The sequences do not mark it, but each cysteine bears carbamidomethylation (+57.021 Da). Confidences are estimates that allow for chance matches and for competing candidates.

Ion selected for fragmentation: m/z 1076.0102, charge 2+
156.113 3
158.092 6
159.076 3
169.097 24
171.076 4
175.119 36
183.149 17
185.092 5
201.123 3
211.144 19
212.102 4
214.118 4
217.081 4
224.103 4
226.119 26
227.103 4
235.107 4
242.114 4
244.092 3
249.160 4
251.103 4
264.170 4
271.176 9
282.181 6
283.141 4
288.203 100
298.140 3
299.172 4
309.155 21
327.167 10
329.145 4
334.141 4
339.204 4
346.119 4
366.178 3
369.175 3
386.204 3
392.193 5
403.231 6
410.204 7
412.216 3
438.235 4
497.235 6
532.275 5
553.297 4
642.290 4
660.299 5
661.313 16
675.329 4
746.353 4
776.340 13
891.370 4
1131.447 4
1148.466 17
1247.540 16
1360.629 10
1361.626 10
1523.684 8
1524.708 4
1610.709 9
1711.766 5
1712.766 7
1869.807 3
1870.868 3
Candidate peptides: not identified
Observed mass: 2150.006 Da

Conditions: Digestion was done with trypsin. Dissociation method: HCD.